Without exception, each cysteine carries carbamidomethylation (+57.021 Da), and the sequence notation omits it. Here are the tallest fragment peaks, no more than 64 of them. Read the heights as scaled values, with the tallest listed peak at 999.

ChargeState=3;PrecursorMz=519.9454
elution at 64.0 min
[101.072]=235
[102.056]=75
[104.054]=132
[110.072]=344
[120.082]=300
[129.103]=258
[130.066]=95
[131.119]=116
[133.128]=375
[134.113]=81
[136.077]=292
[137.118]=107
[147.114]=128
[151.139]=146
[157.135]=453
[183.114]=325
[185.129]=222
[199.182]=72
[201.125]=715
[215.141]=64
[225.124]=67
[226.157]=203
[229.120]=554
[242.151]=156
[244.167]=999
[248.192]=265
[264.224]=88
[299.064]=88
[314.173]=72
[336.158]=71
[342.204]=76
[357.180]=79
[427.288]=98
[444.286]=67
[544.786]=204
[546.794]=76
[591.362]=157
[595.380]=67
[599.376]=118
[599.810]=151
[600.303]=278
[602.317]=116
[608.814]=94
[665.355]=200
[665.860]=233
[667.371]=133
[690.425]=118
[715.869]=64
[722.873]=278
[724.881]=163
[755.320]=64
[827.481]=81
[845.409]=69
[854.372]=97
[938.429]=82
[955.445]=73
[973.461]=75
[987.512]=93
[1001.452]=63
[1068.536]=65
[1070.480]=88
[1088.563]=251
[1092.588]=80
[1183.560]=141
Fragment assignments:
147.114 → y1+ +K
244.167 → y2+ +P
444.286 → y4+ +SL
690.425 → y6+ +VF
827.481 → y7+ +H
987.512 → y8+ +C
1088.563 → y9+ +T
544.786 → y9++
608.814 → y10++ +Q
665.355 → y11++ +L
722.873 → y12++ +D
229.120 → b2+ +LD
342.204 → b3+ +L
129.103 → y1-H2O+
226.157 → y2-H2O+
599.810 → y10-H2O++
600.303 → y10-NH3++
1183.560 → b10-H2O+
201.125 → a2+
242.151 → LQ internal
357.180 → DLQ internal
101.072 → imm(Q)
110.072 → imm(H)
120.082 → imm(F)
665.860 → y11++ iso1
Peptide call: LDLQTCHVFSLPK (0.99)
Elemental formula: C70H112N18O20S
Calculated monoisotopic mass: 1556.8021 Da
Source protein: Lysophosphatidylcholine acyltransferase 2 (LPCAT2, Q7L5N7)
Location: 504-516
Taxon: Homo sapiens
Neutral mass: 1556.814 Da
Residues the ladder does not order: V8-F9, S10-L11

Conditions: The sample is from Homo sapiens. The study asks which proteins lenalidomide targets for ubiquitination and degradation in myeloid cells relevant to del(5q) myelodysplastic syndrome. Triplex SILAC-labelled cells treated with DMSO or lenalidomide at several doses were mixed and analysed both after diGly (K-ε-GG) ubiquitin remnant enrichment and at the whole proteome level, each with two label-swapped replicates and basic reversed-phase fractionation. Sample conditions: extract: whole proteome; method: triplex SILAC (light/medium/heavy), basic reversed-phase fractionation, Q Exactive; silac mix: light DMSO, medium lenalidomide 1 uM, heavy lenalidomide 10 uM; fraction: 19. Fragmentation: HCD.